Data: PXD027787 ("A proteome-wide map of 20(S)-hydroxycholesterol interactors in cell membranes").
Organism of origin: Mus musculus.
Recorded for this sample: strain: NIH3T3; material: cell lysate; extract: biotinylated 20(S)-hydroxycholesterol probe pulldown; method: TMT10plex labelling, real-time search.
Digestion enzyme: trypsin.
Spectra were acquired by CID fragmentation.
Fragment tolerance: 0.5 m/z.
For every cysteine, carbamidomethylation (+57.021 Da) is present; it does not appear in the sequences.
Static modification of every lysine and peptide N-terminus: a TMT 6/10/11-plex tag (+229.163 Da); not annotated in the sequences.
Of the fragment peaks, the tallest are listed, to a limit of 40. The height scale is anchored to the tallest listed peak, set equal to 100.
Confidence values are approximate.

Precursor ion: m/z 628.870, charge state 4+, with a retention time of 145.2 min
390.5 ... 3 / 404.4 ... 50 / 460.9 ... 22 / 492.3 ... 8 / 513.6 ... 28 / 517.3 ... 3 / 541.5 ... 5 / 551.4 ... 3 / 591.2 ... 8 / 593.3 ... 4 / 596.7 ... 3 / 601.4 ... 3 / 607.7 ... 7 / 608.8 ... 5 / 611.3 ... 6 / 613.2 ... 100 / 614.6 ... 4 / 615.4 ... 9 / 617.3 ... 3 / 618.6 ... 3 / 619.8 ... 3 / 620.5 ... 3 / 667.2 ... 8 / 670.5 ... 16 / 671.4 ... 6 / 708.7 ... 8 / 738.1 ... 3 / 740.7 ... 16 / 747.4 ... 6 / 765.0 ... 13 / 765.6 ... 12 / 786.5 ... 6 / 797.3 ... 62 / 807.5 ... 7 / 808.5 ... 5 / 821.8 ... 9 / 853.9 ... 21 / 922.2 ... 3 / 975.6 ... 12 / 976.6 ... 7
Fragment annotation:
  975.6 y8
  667.2 y9(2+) +K
  740.7 y10(2+) +M[Oxidation]
  797.3 y11(2+) +I
  853.9 y12(2+) +I
  922.2 y13(2+) +H
  615.4 y13(3+)
  541.5 b3 +IVV
  670.5 b4 +E
  807.5 b5 +H
  404.4 b5(2+)
  460.9 b6(2+) +I
  591.2 b8(2+) +IM[Oxidation]
  513.6 b9(3+) or a3
  671.4 b4+i
  976.6 y8+i
Peptide matches:
- IVVEHIIM[Oxidation]KPSCPLFVR | very strong, 99%
Monoisotopic mass: 2511.4475 Da | Backbone bonds with an ion: 7 of 16 | Protein match: Transmembrane protein 33 (Tmem33, Q9CR67) | Location: 213-229 | Protein's organism: Mus musculus